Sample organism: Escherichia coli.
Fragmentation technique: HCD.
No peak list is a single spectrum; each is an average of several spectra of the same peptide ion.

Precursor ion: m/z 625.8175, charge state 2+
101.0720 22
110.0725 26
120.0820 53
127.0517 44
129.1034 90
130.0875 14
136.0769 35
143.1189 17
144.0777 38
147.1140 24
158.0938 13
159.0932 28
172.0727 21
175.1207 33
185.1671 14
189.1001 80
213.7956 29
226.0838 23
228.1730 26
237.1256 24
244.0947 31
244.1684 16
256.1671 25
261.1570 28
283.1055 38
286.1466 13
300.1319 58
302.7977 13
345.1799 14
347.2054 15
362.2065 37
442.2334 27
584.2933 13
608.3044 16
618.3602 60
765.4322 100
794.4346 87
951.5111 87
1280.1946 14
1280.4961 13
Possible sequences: {"(cam)-NQWFGTITAR": "99%"}
Modifications: carbamidomethylation on the N-terminus; Elemental formula: C56H83N17O16; Theoretical neutral mass: 1249.6204 Da; Backbone bonds with an ion: 6 of 9
Fragment ions:
101.0720 immonium Q
120.0820 immonium F
144.0777 a1
158.0938 y1-NH3
159.0932 immonium W
172.0727 b1
175.1207 y1
283.1055 b2-NH3
300.1319 b2
347.2054 y3
618.3602 y6
765.4322 y7
951.5111 y8